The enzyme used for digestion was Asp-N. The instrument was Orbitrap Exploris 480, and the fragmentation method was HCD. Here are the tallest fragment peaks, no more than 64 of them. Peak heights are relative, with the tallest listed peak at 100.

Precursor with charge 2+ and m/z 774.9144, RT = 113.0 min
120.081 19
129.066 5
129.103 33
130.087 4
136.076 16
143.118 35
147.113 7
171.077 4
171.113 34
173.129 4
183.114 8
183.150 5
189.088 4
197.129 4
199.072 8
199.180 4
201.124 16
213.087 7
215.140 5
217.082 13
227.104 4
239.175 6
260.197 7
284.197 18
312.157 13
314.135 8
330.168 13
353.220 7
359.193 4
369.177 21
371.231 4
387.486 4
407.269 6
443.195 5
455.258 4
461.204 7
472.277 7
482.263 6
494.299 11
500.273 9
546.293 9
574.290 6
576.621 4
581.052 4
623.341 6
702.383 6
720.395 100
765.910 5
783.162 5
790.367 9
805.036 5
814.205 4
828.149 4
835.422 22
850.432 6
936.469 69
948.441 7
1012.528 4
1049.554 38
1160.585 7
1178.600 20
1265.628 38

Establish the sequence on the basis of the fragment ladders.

The 2+ precursor at m/z 774.9144 corresponds to a neutral mass of 1547.814 Da.

y ladder (C-terminus first), start = water + proton (19.018):
y1 147.113: +128.095 = K
y2 260.197: +113.084 = L/I
y3 407.269: +147.072 = F
y4 494.299: +87.030 = S
y5 623.341: +129.042 = E
y6 720.395: +97.054 = P
y7 835.422: +115.027 = D
y8 936.469: +101.047 = T
y9 1049.554: +113.085 = L/I
y10 1178.600: +129.046 = E
y11 1265.628: +87.028 = S
The gap from the last y ion to the whole peptide (MH+) is 283.19, which corresponds to a stretch that the mass alone does not identify

Start at 1.007 (a proton) and follow the b series from the N-terminus:
b2 171.113: +170.106 = a gap consistent with A + V, or G + L/I
b3 284.197: +113.084 = L/I
b4 371.231: +87.034 = S
b5 500.273: +129.042 = E

So far the sequence reads <170.106>LSELTDPESFLK, with masses in place of the unread parts. L = Leu or Ile.

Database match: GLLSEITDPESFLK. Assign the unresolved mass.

GL weighs 170.106, for the gap of 170.106.
Calculated mass 1547.808 Da; observed 1547.814 Da.

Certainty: 0.99
Fragment annotation: {"y6": 720.395, "y8": 936.469, "y9": 1049.554, "y11": 1265.628, "a2": 143.118, "b2": 171.113, "y1-H2O": 129.103, "y7": 835.422, "y10": 1178.600, "imm F": 120.081, "b3": 284.197, "internal LS": 201.124, "internal LSE": 330.168, "internal LSE-H2O": 312.157, "internal SE": 217.082, "y4": 494.299, "b5": 500.273, "internal LS-H2O": 183.114, "internal TDP": 314.135, "internal SE-H2O": 199.072, "internal DP": 213.087, "y10-H2O": 1160.585, "internal PESF": 461.204, "y1": 147.113, "y2": 260.197, "b4-H2O": 353.220, "a5": 472.277, "b5-H2O": 482.263, "y5": 623.341, "y3": 407.269, "y6-H2O": 702.383, "internal PESFL": 574.290, "internal IT": 215.140, "prec-H2O^2": 765.910, "internal IT-H2O": 197.129, "internal LS-CO": 173.129, "y1-NH3": 130.087, "internal SE-CO": 189.088, "b4": 371.231, "internal PE": 227.104}